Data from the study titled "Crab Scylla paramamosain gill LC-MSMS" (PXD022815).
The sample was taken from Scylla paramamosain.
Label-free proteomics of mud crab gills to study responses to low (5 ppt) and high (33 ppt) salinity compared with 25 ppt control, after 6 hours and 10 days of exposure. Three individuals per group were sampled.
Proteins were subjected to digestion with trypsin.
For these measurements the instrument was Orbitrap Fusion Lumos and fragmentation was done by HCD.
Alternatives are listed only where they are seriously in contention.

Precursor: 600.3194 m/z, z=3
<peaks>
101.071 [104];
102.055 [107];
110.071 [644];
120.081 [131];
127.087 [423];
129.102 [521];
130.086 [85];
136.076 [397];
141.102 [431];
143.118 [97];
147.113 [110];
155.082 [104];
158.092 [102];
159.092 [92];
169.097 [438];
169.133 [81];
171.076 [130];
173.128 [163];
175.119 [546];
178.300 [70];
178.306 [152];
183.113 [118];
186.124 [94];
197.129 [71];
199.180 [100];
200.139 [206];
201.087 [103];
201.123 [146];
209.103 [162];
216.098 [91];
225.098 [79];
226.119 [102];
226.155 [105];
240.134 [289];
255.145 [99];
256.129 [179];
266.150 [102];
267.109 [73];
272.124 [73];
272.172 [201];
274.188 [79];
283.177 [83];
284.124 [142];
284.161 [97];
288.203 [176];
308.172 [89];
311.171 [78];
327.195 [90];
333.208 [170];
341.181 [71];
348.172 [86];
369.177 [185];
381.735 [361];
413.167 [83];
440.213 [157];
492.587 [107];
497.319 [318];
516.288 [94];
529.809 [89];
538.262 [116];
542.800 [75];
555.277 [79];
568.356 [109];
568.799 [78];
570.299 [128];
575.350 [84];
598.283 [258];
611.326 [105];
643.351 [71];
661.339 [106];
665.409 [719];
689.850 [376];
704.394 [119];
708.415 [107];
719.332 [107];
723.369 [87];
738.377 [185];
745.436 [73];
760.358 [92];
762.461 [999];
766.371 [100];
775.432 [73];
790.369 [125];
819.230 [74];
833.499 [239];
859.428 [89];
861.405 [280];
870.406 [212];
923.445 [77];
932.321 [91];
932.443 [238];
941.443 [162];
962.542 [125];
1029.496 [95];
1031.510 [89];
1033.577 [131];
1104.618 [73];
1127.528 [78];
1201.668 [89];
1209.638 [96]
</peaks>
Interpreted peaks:
m/z 175.119: y(1) +R
m/z 272.172: y(2) +P
m/z 497.319: y(4) +PK
m/z 568.356: y(5) +A
m/z 665.409: y(6) +P
m/z 333.208: y(6)++
m/z 762.461: y(7) +P
m/z 381.735: y(7)++
m/z 833.499: y(8) +A
m/z 962.542: y(9) +E
m/z 1033.577: y(10) +A
m/z 1104.618: y(11) +A
m/z 1201.668: y(12) +P
m/z 598.283: b(5)
m/z 348.172: b(6)++ +P
m/z 766.371: b(7) +A
m/z 158.092: y(1)-NH3
m/z 255.145: y(2)-NH3
m/z 745.436: y(7)-NH3
m/z 284.124: b(2)-NH3
m/z 413.167: b(3)-NH3
m/z 738.377: a(7)
m/z 240.134: int APA
m/z 266.150: int PAP
m/z 272.124: int AAE
m/z 311.171: int APAA
m/z 369.177: int PAAE
m/z 440.213: int PAAEA
m/z 102.055: imm E
Top candidate: [Carbamyl]-KEEPAPAAEAPPAPKPR [40%]; K[Carbamyl]EEPAPAAEAPPAPKPR [30%]
These differ only in where the modification sits.
Precursor neutral mass: 1797.936 Da